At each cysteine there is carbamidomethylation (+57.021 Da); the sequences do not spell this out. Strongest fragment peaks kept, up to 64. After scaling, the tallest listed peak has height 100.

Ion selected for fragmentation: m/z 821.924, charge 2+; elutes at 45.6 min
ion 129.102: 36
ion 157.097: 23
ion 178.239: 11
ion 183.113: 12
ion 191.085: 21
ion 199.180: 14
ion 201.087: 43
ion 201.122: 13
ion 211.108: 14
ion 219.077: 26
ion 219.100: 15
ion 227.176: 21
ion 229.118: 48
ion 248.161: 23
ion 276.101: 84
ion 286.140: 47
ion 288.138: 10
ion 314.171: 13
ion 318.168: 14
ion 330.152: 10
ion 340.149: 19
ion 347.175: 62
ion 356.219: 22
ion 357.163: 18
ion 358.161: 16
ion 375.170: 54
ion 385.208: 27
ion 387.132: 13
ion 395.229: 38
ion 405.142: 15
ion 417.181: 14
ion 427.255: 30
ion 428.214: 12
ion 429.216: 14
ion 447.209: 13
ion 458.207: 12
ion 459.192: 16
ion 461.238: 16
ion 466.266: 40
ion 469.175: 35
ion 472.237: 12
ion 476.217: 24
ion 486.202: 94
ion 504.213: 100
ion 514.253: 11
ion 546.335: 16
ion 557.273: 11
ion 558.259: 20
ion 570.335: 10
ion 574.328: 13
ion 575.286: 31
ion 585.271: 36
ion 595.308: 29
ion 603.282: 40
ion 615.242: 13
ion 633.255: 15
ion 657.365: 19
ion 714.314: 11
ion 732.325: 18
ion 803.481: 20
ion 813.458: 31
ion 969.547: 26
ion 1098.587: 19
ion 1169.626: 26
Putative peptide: SSGEIAEGVGVSPAQVR
Probability correct: 80%
Peak labels: y8 813.458, y12 1169.626, y10 969.547, y6 657.365, y11 1098.587, y5 570.335

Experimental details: Derived from Moorella thermoacetica ATCC 39073. The protein sample was treated with trypsin for digestion. The measurements used Orbitrap Fusion Lumos as the mass spectrometer and HCD for fragmentation.